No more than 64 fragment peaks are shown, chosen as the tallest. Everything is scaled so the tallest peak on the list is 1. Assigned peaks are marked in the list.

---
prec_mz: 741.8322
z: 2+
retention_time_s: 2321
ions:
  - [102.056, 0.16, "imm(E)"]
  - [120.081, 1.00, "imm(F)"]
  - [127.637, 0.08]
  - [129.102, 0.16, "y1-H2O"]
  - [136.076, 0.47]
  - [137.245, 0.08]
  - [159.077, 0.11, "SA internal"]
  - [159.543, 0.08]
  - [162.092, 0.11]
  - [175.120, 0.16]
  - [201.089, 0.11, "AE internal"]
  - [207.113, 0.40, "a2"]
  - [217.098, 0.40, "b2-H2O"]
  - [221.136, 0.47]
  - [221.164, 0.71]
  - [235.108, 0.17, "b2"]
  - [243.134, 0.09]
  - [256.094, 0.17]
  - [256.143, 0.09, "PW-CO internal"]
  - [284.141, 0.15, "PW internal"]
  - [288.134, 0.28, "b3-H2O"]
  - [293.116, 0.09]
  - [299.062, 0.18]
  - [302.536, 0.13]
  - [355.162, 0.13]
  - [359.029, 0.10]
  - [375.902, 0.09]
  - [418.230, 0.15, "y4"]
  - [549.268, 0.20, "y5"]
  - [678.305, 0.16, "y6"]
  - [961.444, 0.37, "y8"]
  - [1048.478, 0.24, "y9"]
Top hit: FSAESPWEMAAEK (prob. 0.99)
PTMs: none; Formula: C66H95N15O22S; Monoisotopic mass: 1481.6497 Da; Matched intensity: 57%; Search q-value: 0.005; Species: Toxoplasma gondii; Precursor neutral mass: 1481.650 Da; Stretches of unproven order: F1-S2, A3-E4, P6-W7, A10-K13

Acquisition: Sample organism: Toxoplasma gondii RH. Proteins were cut into peptides with trypsin. Fragment spectra were generated by HCD and measured on Q Exactive HF.